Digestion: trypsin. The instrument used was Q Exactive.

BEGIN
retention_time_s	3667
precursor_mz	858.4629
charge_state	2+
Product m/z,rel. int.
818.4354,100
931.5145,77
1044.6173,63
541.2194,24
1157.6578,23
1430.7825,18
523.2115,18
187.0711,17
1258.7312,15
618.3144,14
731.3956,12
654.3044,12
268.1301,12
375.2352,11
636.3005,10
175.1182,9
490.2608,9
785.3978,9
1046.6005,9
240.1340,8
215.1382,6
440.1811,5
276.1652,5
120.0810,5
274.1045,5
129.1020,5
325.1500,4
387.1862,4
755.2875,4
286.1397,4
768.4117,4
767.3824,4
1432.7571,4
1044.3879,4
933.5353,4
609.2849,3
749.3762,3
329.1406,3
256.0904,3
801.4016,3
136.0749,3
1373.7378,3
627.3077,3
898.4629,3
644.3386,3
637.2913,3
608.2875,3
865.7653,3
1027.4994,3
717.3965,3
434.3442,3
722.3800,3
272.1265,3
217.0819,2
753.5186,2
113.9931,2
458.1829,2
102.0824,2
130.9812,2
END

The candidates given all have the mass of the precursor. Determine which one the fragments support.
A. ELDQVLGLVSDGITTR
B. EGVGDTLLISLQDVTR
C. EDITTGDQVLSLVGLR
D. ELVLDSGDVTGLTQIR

Option: B; peptide: EGVGDTLLISLQDVTR.

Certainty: very strong
Annotated peaks:
- y1, 175.1182
- b2, 187.0711
- int. TL, 215.1382
- int. DT, 217.0819
- int. GDT-H2O, 256.0904
- b3-H2O, 268.1301
- int. GDT, 274.1045
- y2, 276.1652
- b3, 286.1397
- b4-H2O, 325.1500
- y3, 375.2352
- int. GDTL, 387.1862
- b5-H2O, 440.1811
- b5, 458.1829
- y4, 490.2608
- b6-H2O, 541.2194
- y5, 618.3144
- b7-H2O, 654.3044
- y6, 731.3956
- b8-H2O, 767.3824
- b8, 785.3978
- y7-NH3, 801.4016
- y7, 818.4354
- y8, 931.5145
- y9, 1044.6173
- y11, 1258.7312
- y12, 1373.7378
- y13, 1430.7825